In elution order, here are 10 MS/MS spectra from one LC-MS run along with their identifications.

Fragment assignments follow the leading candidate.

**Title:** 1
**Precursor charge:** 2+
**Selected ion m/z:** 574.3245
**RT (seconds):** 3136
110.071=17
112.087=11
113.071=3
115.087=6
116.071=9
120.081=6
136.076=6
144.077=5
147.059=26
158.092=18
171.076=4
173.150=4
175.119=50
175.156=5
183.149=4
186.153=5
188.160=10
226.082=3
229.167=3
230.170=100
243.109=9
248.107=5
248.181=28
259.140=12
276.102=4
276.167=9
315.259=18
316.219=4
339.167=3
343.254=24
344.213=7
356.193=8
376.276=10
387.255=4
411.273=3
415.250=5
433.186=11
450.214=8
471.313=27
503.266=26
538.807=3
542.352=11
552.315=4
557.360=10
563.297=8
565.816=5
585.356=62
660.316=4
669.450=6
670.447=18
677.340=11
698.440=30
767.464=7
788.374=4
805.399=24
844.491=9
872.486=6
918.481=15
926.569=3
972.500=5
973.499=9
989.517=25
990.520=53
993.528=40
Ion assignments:
y1 +R: 175.12
y2 +T: 276.17
y3 +C[+71.0371]: 450.21
y4 +L: 563.30
y5 +N: 677.34
y6 +Q: 805.40
b1 +[+229.1629]-L: 343.25
b2 +Q: 471.31
b3 +N: 585.36
b4 +L: 698.44
b5 +C[+71.0371]: 872.49
y1-NH3: 158.09
y2-NH3: 259.14
y3-NH3: 433.19
y5-NH3: 660.32
y6-NH3: 788.37
a1: 315.26
a3: 557.36
a4: 670.45
a5: 844.49
precursor-NH3^2+: 565.82
internal QNL: 356.19
imm(R-NH3): 112.09
cleaved tag: 230.17
Hits:
1. [+229.1629]-LQNLC[+71.0371]TR: 0.90
Species: Homo sapiens

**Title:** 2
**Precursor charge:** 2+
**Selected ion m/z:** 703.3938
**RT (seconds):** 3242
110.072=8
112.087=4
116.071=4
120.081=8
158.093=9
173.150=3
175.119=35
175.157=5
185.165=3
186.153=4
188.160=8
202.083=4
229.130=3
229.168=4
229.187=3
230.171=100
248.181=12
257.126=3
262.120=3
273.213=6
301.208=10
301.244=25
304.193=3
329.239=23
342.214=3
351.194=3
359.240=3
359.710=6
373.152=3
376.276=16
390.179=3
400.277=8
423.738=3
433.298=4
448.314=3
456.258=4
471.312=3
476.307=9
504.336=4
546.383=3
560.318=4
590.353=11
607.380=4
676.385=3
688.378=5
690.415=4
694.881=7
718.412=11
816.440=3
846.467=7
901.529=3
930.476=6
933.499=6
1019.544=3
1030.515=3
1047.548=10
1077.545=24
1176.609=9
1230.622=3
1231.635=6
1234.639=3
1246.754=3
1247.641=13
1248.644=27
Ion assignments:
y1 +R: 175.12
y3 +LA: 359.24
y5 +SN: 560.32
y6 +Q: 688.38
y7 +Q: 816.44
y8 +N: 930.48
y9 +F: 1077.55
b1 +[TMT6plex]-V: 329.24
b2 +F: 476.31
b3 +N: 590.35
b4 +Q: 718.41
b5 +Q: 846.47
b6 +S: 933.50
b7 +N: 1047.55
y1-NH3: 158.09
y2-NH3: 229.13
y3-NH3: 342.21
y4-NH3: 456.26
b7-NH3: 1030.52
a1: 301.24
a2: 448.31
a4: 690.42
a7: 1019.54
precursor-NH3^2+: 694.88
internal SN: 202.08
internal QQ: 257.13
internal FN: 262.12
internal FNQ: 390.18
imm(R-NH3): 112.09
imm(F): 120.08
cleaved tag: 230.17
Hits:
1. [TMT6plex]-VFNQQSNLAR: 0.99
Theoretical neutral mass: 1404.7677 Da; Cleavages seen: 8 of 9

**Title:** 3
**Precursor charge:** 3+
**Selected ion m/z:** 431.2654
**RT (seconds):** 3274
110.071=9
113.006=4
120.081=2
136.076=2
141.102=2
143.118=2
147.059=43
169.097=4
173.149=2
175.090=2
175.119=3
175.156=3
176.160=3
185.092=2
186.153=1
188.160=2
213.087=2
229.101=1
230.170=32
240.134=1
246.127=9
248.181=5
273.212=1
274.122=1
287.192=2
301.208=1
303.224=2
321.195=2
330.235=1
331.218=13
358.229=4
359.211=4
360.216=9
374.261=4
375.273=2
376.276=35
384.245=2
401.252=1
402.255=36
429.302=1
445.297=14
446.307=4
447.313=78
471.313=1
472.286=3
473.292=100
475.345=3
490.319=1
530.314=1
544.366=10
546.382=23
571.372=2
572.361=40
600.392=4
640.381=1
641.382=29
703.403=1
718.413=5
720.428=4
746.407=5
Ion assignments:
y1 +K[+229.1629]: 376.28
y2 +A: 447.31
y3 +V: 546.38
y4 +C[+71.0371]: 720.43
y7^3+ +AAV: 321.20
b1 +[+229.1629]-T: 331.22
b2 +A: 402.26
b3 +A: 473.29
b4 +V: 572.36
b5 +C[+71.0371]: 746.41
y2-H2O: 429.30
y4-NH3: 703.40
b2-H2O: 384.25
a1: 303.22
a2: 374.26
a3: 445.30
a4: 544.37
a5: 718.41
internal VC[+71.0371]-CO: 246.13
internal VC[+71.0371]: 274.12
cleaved tag: 230.17
Hits:
1. [+229.1629]-TAAVC[+71.0371]VAK[+229.1629]: 0.90

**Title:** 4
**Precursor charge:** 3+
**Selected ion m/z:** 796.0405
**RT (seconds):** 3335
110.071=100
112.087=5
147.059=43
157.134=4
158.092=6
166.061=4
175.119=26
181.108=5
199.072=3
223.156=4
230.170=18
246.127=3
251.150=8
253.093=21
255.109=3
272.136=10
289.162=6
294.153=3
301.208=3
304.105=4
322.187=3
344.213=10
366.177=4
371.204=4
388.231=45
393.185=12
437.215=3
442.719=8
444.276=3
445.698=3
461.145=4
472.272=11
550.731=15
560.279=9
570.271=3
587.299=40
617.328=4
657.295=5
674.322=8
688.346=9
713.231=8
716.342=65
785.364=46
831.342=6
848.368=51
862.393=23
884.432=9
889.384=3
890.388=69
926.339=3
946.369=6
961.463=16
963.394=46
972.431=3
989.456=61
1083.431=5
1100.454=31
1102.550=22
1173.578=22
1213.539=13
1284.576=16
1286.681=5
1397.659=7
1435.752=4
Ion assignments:
y1 +R: 175.12
y2 +N: 289.16
y3 +V: 388.23
y5 +GD: 560.28
y6 +N: 674.32
y7 +C[+71.0371]: 848.37
y8 +D: 963.39
y9 +H: 1100.45
y9^2+: 550.73
y10 +L: 1213.54
y11 +A: 1284.58
y12 +I: 1397.66
b1 +[+229.1629]-N: 344.21
b2 +Q: 472.27
b3 +D: 587.30
b4 +E: 716.34
b5 +C[+71.0371]: 890.39
b6 +V: 989.46
b7 +I: 1102.55
b8 +A: 1173.58
y1-NH3: 158.09
y2-NH3: 272.14
y3-NH3: 371.20
y6-NH3: 657.30
y7-NH3: 831.34
y8-NH3: 946.37
y9-NH3: 1083.43
b3-NH3: 570.27
b6-NH3: 972.43
a2: 444.28
a4: 688.35
a5: 862.39
a6: 961.46
internal LH-CO: 223.16
internal LH: 251.15
internal HD: 253.09
internal ALH: 322.19
internal LHD: 366.18
internal ALHD: 437.22
internal DC[+71.0371]NG: 461.15
imm(H): 110.07
imm(R-NH3): 112.09
cleaved tag: 230.17
Hits:
1. [+229.1629]-NQDEC[+71.0371]VIALHDC[+71.0371]NGDVNR: 0.90
Species: Homo sapiens

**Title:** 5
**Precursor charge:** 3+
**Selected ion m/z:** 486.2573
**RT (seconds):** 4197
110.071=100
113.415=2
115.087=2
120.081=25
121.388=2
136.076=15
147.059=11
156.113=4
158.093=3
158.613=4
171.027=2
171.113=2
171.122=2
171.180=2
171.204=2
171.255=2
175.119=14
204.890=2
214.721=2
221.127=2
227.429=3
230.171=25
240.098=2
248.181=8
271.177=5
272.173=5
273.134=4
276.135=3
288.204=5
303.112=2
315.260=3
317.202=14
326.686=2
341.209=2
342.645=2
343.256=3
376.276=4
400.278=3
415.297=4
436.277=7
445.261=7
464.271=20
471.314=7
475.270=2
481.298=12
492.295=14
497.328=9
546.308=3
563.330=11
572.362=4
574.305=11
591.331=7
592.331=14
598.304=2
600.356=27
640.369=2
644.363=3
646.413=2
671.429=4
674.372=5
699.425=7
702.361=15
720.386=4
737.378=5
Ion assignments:
y1 +R: 175.12
y2 +I: 288.20
y4 +GF: 492.30
y5 +A: 563.33
y6 +C[+71.0371]: 737.38
b1 +[+229.1629]-S: 317.20
b2 +F: 464.27
b3 +Q: 592.33
b4 +Q: 720.39
y1-NH3: 158.09
y2-NH3: 271.18
y4-NH3: 475.27
y5-NH3: 546.31
a2: 436.28
internal AGF: 276.14
internal C[+71.0371]AG: 303.11
imm(F): 120.08
cleaved tag: 230.17
Hits:
1. [+229.1629]-SFQQC[+71.0371]AGFIR: 0.90
Species: Homo sapiens

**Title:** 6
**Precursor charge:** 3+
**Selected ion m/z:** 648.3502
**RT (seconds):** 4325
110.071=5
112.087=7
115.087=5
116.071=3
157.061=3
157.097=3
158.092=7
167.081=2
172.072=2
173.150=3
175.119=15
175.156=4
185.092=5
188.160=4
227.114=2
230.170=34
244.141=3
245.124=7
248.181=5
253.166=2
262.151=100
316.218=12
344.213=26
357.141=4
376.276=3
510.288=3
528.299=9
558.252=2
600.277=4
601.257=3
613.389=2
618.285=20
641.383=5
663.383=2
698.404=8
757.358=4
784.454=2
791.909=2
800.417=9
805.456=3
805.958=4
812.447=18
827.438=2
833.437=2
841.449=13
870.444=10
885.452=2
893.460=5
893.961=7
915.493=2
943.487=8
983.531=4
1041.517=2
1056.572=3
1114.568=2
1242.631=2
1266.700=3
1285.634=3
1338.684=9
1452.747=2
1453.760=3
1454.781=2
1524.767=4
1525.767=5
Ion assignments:
y1 +R: 175.12
y2 +S: 262.15
y6: 618.29
y15^2+: 800.42
b1 +[TMT6plex]-N: 344.21
b3 +PS: 528.30
b4 +L: 641.38
b5 +G: 698.40
b6 +N: 812.45
b7 +M: 943.49
b8 +I: 1056.57
b10^2+ +LR: 663.38
b14^2+: 841.45
y1-NH3: 158.09
y2-H2O: 244.14
y2-NH3: 245.12
y6-H2O: 600.28
y6-NH3: 601.26
y7-NH3: 757.36
y8-NH3: 870.44
y9-NH3: 983.53
y10-NH3: 1114.57
y12-NH3: 1285.63
y15-NH3^2+: 791.91
b3-H2O: 510.29
a1: 316.22
a4: 613.39
a6: 784.45
a7: 915.49
internal PS-CO: 157.10
internal PS-H2O: 167.08
internal GN: 172.07
internal PS: 185.09
internal PGSD: 357.14
imm(R-NH3): 112.09
cleaved tag: 230.17
Hits:
1. [TMT6plex]-NPSLGNMILRPGSDSR: 0.99
Theoretical neutral mass: 1942.0257 Da; Cleavages seen: 10 of 15; Species: Homo sapiens

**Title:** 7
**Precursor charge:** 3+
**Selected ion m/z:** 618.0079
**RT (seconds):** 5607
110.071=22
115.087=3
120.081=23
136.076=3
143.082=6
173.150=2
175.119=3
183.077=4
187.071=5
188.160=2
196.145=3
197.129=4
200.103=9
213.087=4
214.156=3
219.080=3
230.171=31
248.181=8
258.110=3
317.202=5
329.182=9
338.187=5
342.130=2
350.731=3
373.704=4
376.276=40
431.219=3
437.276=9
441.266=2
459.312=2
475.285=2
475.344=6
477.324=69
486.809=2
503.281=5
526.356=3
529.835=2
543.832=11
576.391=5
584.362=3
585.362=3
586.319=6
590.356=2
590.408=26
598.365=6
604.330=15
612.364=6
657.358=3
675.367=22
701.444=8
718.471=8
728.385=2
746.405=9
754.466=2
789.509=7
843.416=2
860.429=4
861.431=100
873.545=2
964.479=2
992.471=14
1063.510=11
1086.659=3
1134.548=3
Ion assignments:
y1 +K[TMT6plex]: 376.28
y2 +T: 477.32
y3 +I: 590.41
y4 +Q: 718.47
y5 +A: 789.51
b1 +[TMT6plex]-S: 317.20
b2 +W: 503.28
b3 +T: 604.33
b4 +A: 675.37
b5 +A: 746.41
b6 +D: 861.43
b7 +M: 992.47
b8 +A: 1063.51
b9 +A: 1134.55
y2-H2O: 459.31
y4-NH3: 701.44
y4-H2O^2+: 350.73
b3-H2O: 586.32
b4-H2O: 657.36
b6-H2O: 843.42
a2: 475.29
a7: 964.48
internal AA-CO: 115.09
internal AA: 143.08
internal AD: 187.07
internal AQ: 200.10
internal AAD: 258.11
cleaved tag: 230.17
Hits:
1. [TMT6plex]-SWTAADMAAQITK[TMT6plex]: 0.99
Theoretical neutral mass: 1850.9966 Da; Cleavages seen: 12 of 12

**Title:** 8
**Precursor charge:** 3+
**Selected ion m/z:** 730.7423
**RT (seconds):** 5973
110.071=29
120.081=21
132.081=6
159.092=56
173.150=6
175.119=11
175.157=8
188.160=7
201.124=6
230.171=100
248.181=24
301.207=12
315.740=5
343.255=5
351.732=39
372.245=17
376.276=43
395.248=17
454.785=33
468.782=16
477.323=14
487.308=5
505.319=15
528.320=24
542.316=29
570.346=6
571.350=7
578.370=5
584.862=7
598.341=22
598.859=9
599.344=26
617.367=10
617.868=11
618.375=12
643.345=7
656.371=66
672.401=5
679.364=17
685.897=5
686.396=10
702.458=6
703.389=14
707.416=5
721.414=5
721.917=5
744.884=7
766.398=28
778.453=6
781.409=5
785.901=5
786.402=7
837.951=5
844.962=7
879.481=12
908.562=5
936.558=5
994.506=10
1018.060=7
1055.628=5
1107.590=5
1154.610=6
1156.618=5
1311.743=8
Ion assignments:
y1 +K[+229.1629]: 376.28
y2 +E: 505.32
y3 +C[+71.0371]: 679.36
y4 +S: 766.40
y5 +L: 879.48
y6 +D: 994.51
y7 +L: 1107.59
y10^2+ +SFF: 744.88
b2 +[+229.1629]-K[+229.1629]D: 702.46
b2^2+: 351.73
b3^2+ +S: 395.25
b4 +F: 936.56
b4^2+: 468.78
b5^2+ +F: 542.32
b6^2+ +L: 598.86
b7 +D: 1311.74
b7^2+: 656.37
y2-H2O: 487.31
a4: 908.56
imm(F): 120.08
cleaved tag: 230.17
Hits:
1. [+229.1629]-K[+229.1629]DSFFLDLSC[+71.0371]EK[+229.1629]: 0.90
Species: Homo sapiens

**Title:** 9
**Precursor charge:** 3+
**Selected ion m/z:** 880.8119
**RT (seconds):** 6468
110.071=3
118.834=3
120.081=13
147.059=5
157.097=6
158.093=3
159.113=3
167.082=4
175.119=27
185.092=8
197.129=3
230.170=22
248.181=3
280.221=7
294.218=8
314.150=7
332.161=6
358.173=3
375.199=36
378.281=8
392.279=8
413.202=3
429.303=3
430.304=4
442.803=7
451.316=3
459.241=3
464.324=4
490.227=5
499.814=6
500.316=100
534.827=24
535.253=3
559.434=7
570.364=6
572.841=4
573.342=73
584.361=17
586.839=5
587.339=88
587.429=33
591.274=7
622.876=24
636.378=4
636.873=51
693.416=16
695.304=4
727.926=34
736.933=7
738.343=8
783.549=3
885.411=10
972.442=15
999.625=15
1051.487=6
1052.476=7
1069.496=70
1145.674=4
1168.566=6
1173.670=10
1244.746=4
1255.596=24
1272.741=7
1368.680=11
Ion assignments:
y1 +R: 175.12
y3 +AE: 375.20
y4 +D: 490.23
y5 +T: 591.27
y6 +F: 738.34
y7 +F: 885.41
y8 +S: 972.44
y9 +P: 1069.50
y9^2+: 535.25
y10 +V: 1168.57
y11 +S: 1255.60
y12 +I: 1368.68
b1 +[+229.1629]-K[+229.1629]: 587.43
b1^2+: 294.22
b3 +PV: 783.55
b3^2+: 392.28
b4^2+ +T: 442.80
b5 +D: 999.63
b5^2+: 500.32
b6 +C[+71.0371]: 1173.67
b6^2+: 587.34
b7 +V: 1272.74
b7^2+: 636.87
b8^2+ +I: 693.42
b9^2+ +S: 736.93
y1-NH3: 158.09
y3-NH3: 358.17
y9-H2O: 1051.49
y9-NH3: 1052.48
b9-H2O^2+: 727.93
a1: 559.43
a6: 1145.67
a7: 1244.75
internal PS-CO: 157.10
internal PS-H2O: 167.08
internal PS: 185.09
internal PV: 197.13
internal PSF-H2O: 314.15
internal PSF: 332.16
internal PVTD: 413.20
internal PSFFTD: 695.30
imm(F): 120.08
cleaved tag: 230.17
Hits:
1. [+229.1629]-K[+229.1629]PVTDC[+71.0371]VISVPSFFTDAER: 0.90
Species: Homo sapiens

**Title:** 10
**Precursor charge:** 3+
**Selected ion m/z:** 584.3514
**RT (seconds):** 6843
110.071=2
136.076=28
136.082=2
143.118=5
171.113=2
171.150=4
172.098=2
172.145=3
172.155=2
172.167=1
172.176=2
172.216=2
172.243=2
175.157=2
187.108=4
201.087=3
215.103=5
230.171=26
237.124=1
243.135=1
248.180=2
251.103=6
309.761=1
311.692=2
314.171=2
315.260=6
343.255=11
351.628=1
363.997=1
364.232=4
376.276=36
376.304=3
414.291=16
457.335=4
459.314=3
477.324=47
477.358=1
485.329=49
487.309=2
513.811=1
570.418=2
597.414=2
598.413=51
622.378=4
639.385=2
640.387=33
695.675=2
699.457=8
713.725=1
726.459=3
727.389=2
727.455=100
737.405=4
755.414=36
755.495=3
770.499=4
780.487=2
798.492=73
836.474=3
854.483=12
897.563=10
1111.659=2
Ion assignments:
y1 +K[TMT6plex]: 376.28
y2 +T: 477.32
y3 +Y: 640.39
y4 +D: 755.41
y5 +V: 854.48
b1 +[TMT6plex]-I: 343.26
b2 +A: 414.29
b3 +A: 485.33
b4 +L: 598.41
b5 +E: 727.46
b6 +A: 798.49
b7 +V: 897.56
b9 +VD: 1111.66
y2-H2O: 459.31
y3-H2O: 622.38
y3-H2O^2+: 311.69
y4-H2O: 737.41
y5-H2O: 836.47
b6-H2O: 780.49
a1: 315.26
a3: 457.34
a4: 570.42
a5: 699.46
a6: 770.50
internal AV-CO: 143.12
internal AV: 171.11
internal VD-CO: 187.11
internal EA: 201.09
internal VD: 215.10
internal LE: 243.14
internal ALE: 314.17
imm(Y): 136.08
cleaved tag: 230.17
Hits:
1. [TMT6plex]-IAALEAVVDYTK[TMT6plex]: 0.99
Theoretical neutral mass: 1750.0282 Da; Cleavages seen: 11 of 11; Species: Homo sapiens

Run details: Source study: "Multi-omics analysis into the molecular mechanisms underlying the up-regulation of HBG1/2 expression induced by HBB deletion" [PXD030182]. Material from Homo sapiens was analysed. FASP trypsin digestion, 6-plex TMT labelling, HPLC peptide fractionation, TiO2 phosphopeptide enrichment; nano-LC (EASY-nLC 1000) C18 gradient with formic acid/acetonitrile, Orbitrap Exploris 480, DDA top-15 HCD. Recorded for this sample: strain: HUDEP2; material: cells; mixed conditions: wild type and HBB knockout. Protein cleavage by trypsin. Which fragmentation method? HCD.